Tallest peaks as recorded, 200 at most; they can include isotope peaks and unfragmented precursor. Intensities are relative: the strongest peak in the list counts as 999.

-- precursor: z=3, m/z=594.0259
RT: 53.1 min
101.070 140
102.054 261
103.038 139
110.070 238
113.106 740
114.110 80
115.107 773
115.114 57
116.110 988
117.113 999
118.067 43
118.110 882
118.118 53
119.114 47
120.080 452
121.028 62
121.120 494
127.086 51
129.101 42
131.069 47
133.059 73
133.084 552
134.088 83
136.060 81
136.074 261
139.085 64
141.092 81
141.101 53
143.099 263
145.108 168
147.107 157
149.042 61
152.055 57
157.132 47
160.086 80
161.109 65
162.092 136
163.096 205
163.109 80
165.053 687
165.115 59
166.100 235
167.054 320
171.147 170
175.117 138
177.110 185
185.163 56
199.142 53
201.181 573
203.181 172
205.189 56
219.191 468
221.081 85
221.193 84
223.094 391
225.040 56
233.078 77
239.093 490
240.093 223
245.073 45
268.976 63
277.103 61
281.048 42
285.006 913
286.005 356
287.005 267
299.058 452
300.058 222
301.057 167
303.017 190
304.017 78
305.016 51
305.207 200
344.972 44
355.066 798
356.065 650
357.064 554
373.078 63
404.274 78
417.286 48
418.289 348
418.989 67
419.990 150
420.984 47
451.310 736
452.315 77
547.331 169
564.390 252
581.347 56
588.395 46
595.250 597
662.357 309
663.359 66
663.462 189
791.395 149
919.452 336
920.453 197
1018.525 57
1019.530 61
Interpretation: [iTRAQ8plex]-LEDEQVVVLK[iTRAQ8plex], probability 90%
Mods: an iTRAQ 8-plex tag on the N-terminus and an iTRAQ 8-plex tag on K10; Molecular formula: C66[13C]14H138N18[15N]2O24; Calculated mass: 1779.0603 Da; Backbone bonds with an ion: 9 of 9; Precursor neutral mass: 1779.056 Da
Fragment matches: 101.070 = Q immonium; 102.054 = E immonium; 113.106 = reporter; 114.110 = reporter; 115.107 = reporter; 115.114 = reporter; 116.110 = reporter; 117.113 = reporter; 118.110 = reporter; 118.118 = reporter; 119.114 = reporter; 121.120 = reporter; 305.207 = whole tag; 418.289 = b1; 451.310 = y1; 452.315 = y1 M+1; 547.331 = b2; 564.390 = y2; 662.357 = b3; 663.359 = b3 M+1; 663.462 = y3; 791.395 = b4; 919.452 = b5; 920.453 = b5 M+1; 1018.525 = b6; 1019.530 = b6 M+1

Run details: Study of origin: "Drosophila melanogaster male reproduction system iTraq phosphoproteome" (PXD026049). Sample organism: Drosophila melanogaster. Recorded for this sample: material: male reproductive system (testis, accessory gland, ejaculatory duct, ejaculatory bulb); extract: TiO2 phosphopeptide enrichment; mixed conditions: Wolbachia wMel-infected and uninfected males, 3 replicates each. The sample was digested using trypsin. Peptides were fragmented with HCD and the spectra were recorded on Q Exactive HF.